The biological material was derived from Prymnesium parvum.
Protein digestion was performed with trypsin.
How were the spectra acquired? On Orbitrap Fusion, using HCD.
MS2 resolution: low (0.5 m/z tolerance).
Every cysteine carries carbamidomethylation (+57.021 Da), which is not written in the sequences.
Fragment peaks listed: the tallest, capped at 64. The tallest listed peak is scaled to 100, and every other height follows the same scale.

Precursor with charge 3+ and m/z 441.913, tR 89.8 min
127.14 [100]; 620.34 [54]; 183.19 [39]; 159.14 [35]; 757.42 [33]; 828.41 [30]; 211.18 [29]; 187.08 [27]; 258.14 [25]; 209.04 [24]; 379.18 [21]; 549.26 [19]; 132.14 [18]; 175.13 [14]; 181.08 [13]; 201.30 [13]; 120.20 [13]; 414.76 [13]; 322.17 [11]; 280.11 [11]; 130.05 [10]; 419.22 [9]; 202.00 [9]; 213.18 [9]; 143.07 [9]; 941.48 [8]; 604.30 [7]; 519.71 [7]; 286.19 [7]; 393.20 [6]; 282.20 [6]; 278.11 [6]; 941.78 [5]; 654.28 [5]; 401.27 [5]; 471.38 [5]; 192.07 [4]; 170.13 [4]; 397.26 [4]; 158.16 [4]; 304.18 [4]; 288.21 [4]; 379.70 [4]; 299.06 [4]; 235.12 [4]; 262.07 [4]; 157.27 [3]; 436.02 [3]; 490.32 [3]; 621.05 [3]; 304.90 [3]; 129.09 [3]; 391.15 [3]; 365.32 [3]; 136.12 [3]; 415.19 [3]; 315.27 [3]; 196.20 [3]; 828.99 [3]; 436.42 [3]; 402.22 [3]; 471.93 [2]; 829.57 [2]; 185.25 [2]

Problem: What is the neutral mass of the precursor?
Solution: Subtract 1.00728 from the m/z and multiply the result by 3: 1322.717 Da.

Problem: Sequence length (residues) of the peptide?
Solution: 11 residues long.

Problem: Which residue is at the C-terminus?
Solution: Arginine (R)

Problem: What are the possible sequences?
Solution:
1) VWPLAHAINFR: 0.99

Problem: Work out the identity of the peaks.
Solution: 175.13 is y1 | 322.17 is y2 | 549.26 is y4 | 620.34 is y5 | 757.42 is y6 | 828.41 is y7 | 414.76 is y7 2+ | 941.48 is y8 | 471.38 is y8 2+ | 519.71 is y9 2+ | 286.19 is b2 | 304.18 is y2-H2O | 419.22 is y3-NH3 | 258.14 is a2 | 379.18 is y6 2+ or b7-H2O 2+ | 120.20 is immonium F | 159.14 is immonium W

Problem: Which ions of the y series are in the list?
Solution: y1, y2, y4, y5, y6, y7, y8 and y9.

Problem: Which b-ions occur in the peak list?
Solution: b2.

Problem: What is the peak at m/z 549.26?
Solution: The annotation at m/z 549.26 is y4, which stands for the last 4 residues (INFR), charge 1+.

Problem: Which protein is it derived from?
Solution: Peroxisomal membrane protein MPV17 (AB1Y20_000207, A0AB34K7J3), residues 231 to 241.